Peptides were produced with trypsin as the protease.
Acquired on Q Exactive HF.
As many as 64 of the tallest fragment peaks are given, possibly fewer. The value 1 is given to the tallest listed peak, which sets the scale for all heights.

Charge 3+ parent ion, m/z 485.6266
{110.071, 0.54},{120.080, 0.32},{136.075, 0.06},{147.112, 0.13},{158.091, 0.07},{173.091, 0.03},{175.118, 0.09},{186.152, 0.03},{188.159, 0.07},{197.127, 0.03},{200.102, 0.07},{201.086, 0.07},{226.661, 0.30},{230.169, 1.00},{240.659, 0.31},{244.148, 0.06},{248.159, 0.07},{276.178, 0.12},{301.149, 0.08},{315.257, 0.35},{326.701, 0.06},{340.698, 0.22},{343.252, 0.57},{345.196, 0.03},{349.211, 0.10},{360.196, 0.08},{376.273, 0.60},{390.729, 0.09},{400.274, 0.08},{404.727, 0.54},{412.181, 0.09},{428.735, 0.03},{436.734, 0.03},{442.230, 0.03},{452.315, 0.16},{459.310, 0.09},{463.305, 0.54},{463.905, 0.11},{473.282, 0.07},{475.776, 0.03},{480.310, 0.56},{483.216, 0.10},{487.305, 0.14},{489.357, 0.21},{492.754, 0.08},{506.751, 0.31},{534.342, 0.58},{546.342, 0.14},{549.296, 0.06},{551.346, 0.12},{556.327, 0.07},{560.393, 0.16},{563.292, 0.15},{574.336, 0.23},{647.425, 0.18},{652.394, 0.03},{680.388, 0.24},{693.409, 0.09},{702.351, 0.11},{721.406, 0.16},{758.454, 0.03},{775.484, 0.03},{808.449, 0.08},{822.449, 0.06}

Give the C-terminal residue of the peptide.
Lysine, written K.

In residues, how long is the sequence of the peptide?
9 residues.

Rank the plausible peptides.
[TMT6plex]-LHAEQLASK[TMT6plex] [99%]

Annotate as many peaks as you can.
| m/z | ion |
|---|---|
| 376.27 | y1 |
| 463.31 | y2 |
| 534.34 | y3 |
| 647.43 | y4 |
| 775.48 | y5 |
| 343.25 | b1 |
| 480.31 | b2 |
| 240.66 | b2(2+) |
| 551.35 | b3 |
| 276.18 | b3(2+) |
| 680.39 | b4 |
| 340.70 | b4(2+) |
| 808.45 | b5 |
| 404.73 | b5(2+) |
| 758.45 | y5-NH3 |
| 315.26 | a1 |
| 452.32 | a2 |
| 652.39 | a4 |
| 173.09 | internal AE-CO |
| 201.09 | internal AE |
| 442.23 | internal AEQL |
| 110.07 | immonium H |
| 230.17 | cleaved tag |